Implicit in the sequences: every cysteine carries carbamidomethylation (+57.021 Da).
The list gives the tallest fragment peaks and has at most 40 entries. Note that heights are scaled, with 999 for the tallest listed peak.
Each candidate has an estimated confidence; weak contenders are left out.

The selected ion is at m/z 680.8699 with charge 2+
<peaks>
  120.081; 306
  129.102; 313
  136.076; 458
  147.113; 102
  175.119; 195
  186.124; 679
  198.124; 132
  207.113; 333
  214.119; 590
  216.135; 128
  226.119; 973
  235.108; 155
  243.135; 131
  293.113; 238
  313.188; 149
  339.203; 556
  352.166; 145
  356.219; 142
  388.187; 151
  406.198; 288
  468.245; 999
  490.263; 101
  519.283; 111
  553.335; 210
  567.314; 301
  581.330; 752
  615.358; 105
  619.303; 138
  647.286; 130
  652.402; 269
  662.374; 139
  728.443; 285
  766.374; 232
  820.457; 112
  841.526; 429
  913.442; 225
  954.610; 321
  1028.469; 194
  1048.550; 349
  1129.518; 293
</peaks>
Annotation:
F immonium	120.081
y1-H2O	129.102
y1	147.113
a2	186.124
b2	214.119
b3	313.188
y8	820.457
y10	1048.550
Peptide matches:
1) NVVPMFEAALAAK (high)
Mods: none
Share of listed intensity explained: 22%
Measured neutral mass: 1359.725 Da

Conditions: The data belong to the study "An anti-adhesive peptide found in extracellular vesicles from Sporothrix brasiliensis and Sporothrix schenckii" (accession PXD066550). Sample from Sporothrix sp. Digestion: trypsin. Mass spectrometer Orbitrap Exploris 480, fragmentation HCD.